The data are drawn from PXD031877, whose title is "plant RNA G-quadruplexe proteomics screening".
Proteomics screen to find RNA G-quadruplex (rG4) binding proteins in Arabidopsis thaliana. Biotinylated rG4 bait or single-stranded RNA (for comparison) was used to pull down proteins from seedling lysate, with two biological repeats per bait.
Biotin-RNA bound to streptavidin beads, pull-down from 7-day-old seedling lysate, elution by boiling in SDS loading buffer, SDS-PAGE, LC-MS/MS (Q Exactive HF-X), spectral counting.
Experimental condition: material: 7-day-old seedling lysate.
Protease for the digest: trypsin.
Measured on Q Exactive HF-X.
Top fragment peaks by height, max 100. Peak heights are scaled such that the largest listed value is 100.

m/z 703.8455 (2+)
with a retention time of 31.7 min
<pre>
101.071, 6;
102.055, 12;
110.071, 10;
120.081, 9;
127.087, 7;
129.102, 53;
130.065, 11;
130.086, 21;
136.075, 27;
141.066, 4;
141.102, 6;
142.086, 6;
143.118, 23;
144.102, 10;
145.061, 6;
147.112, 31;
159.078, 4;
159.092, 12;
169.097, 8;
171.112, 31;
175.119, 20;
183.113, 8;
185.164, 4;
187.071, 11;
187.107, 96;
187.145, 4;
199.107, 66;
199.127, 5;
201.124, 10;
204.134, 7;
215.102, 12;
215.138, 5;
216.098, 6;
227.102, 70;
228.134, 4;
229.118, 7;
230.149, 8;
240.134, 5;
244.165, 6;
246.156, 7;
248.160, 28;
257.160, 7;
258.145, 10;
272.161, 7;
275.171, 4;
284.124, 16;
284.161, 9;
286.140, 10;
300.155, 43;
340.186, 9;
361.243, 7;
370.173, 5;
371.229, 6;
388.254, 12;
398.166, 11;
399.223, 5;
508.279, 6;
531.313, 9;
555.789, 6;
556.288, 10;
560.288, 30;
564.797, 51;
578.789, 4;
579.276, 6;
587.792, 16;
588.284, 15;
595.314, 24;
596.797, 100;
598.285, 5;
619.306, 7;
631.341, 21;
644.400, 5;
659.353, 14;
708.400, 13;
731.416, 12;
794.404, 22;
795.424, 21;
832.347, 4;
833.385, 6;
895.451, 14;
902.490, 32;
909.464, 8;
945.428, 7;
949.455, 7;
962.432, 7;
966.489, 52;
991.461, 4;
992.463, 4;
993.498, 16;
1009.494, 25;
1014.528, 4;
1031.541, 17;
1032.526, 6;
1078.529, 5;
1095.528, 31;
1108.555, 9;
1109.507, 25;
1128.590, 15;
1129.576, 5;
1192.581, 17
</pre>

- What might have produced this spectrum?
  DVPEGNSLSM[+15.9949]ITK (prob. 99%)

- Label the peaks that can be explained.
  102.055 [imm. E], 129.102 [y1-H2O], 130.086 [y1-NH3], 147.112 [y1], 187.107 [a2], 215.102 [b2], 230.149 [y2-H2O], 248.160 [y2], 284.124 [int(PEG)], 284.161 [a3], 361.243 [y3], 398.166 [int(PEGN)], 508.279 [y4], 531.313 [y5-CH4SO], 564.797 [y11-CH4SO²⁺], 587.792 [y11-H2O²⁺], 588.284 [y11-NH3²⁺], 595.314 [y5], 596.797 [y11²⁺], 598.285 [int(PEGNSL)], 644.400 [y6-CH4SO], 708.400 [y6], 795.424 [y7], 902.490 [y9-CH4SO], 909.464 [y8], 949.455 [y9-NH3], 966.489 [y9], 1031.541 [y10-CH4SO], 1095.528 [y10], 1128.590 [y11-CH4SO], 1192.581 [y11]

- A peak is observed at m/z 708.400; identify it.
  The identity of the m/z 708.400 peak is y6: the last 6 residues (LSMITK), charge 1+.

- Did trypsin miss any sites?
  None.